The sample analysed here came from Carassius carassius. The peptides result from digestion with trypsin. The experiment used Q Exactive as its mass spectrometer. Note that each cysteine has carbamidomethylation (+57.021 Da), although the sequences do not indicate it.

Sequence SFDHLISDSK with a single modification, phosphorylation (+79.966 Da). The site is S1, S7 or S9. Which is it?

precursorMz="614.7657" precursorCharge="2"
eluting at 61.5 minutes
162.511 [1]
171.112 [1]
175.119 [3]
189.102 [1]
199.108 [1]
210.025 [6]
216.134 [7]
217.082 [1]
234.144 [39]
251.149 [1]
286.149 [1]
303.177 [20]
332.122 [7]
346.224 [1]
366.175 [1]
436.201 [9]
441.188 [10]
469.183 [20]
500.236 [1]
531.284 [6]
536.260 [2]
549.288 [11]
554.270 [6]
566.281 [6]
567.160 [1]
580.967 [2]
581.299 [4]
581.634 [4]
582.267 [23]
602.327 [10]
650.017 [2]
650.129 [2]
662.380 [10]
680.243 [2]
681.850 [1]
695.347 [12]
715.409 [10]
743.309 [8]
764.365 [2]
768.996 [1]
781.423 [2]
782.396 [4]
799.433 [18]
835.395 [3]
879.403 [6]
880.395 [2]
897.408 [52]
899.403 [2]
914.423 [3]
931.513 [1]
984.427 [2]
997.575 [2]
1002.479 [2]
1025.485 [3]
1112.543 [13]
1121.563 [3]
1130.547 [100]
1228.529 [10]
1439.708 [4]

The residue carrying it is S1: S[+79.9663]FDHLISDSK. The modification must be on S1, not on S7, to fit y4 at 436.201, y5 at 549.288 and y7 at 799.433. Fits S1, not S9: y2 at 234.144, y5 at 549.288 and y7 at 799.433.

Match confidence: 0.99
Fragment annotation: [(897.41, "b8-98"), (234.14, "y2"), (582.27, "b5-98"), (469.18, "b4-98"), (799.43, "y7"), (695.35, "b6-98"), (549.29, "y5"), (1228.53, "p"), (436.20, "y4"), (332.12, "b3-98"), (216.13, "y2-18"), (680.24, "b5"), (781.42, "y7-18"), (567.16, "b4"), (366.18, "internal-DHL"), (251.15, "internal-HL")]